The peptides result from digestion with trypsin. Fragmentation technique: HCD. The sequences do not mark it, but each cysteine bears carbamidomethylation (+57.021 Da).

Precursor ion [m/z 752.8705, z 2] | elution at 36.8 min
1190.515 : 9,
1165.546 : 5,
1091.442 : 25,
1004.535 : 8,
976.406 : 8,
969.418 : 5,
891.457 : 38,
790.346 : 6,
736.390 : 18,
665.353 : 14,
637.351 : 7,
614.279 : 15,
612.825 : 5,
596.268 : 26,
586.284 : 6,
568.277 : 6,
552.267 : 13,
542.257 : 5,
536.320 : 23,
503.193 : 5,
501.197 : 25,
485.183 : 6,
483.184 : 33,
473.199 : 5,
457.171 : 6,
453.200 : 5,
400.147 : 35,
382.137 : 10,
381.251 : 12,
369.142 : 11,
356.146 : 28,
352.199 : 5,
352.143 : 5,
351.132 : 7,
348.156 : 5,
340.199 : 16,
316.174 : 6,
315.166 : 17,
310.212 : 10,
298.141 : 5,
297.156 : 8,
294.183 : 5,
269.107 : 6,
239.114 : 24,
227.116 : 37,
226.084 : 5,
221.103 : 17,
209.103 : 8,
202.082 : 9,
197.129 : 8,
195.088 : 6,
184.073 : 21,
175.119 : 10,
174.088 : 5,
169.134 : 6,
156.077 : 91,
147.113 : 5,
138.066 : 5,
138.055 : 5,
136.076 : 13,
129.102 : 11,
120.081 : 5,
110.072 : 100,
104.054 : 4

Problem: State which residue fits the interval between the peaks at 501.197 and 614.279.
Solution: The spacing comes out at 113.082. That corresponds to leucine or isoleucine (L/I), residue mass 113.084.

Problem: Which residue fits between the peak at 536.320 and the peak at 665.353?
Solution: Delta = 129.033; match: glutamate (E) (residue mass 129.043).

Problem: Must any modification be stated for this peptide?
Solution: Nope.

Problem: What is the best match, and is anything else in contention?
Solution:
- MMHTIPEEPVLAH [very strong]

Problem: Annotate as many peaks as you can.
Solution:
mz,ion
156.077,y(1)+
227.116,y(2)+
340.199,y(3)+
536.320,y(5)+
665.353,y(6)+
891.457,y(8)+
1004.535,y(9)+
400.147,b(3)+
501.197,b(4)+
614.279,b(5)+
969.418,b(8)+
1165.546,b(10)+
138.066,y(1)-H2O+
209.103,y(2)-H2O+
612.825,y(11)-H2O++
382.137,b(3)-H2O+
483.184,b(4)-H2O+
596.268,b(5)-H2O+
473.199,a(4)+
586.284,a(5)+
169.134,int PV-CO
197.129,int PV
221.103,int HT-H2O
239.114,int HT
269.107,int MH
310.212,int PVL
352.199,int HTI
356.146,int PEE
381.251,int PVLA
453.200,int PEEP
552.267,int PEEPV
104.054,immonium M
110.072,immonium H

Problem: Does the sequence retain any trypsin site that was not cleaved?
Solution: The peptide contains none.